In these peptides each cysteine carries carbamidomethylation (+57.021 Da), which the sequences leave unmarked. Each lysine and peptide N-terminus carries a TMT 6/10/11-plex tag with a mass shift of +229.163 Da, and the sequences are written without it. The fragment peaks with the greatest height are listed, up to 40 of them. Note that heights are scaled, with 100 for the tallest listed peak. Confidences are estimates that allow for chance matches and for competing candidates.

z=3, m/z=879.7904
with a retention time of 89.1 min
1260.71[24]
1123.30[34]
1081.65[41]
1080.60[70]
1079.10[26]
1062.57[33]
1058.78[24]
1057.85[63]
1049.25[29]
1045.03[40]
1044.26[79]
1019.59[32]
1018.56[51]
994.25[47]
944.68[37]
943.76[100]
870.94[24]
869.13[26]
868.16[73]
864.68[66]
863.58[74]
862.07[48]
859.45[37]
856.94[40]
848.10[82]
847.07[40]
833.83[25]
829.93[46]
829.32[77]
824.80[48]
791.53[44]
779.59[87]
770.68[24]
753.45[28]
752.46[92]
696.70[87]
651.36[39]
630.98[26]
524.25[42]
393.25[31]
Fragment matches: 393.25 = b1, 524.25 = b2, 630.98 = y9^2 or b10-H2O^2, 651.36 = y4, 752.46 = y5, 753.45 = y5 isotope, 770.68 = y12-H2O^2, 779.59 = y12^2, 791.53 = b5, 829.93 = y13^2, 943.76 = b15^2, 994.25 = b16^2, 1018.56 = y7, 1019.59 = y7 isotope, 1057.85 = y18^2, 1062.57 = b8-H2O, 1079.10 = b18-H2O^2, 1080.60 = b8, 1081.65 = b8 isotope, 1123.30 = y19^2, 1260.71 = y9 or b10-H2O
Candidate: YMPAVTSTPTVNQHETSTSK
Conf.: probable, 90%
Mods: only the fixed ones
Formula: C108[13C]8H187N27[15N]2O38S
Monoisotopic mass: 2636.3522 Da
Mass error: -1.1 ppm
Backbone bonds with an ion: 8 of 19
Species: Homo sapiens
Observed mass: 2636.349 Da

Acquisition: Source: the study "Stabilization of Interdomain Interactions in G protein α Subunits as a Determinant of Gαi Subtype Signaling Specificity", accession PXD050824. This sample is of Homo sapiens origin. The peptides come from proteins digested with trypsin. MS2 spectra: CID, acquired on Orbitrap Fusion. Expect fragment mass errors of up to 0.5 m/z.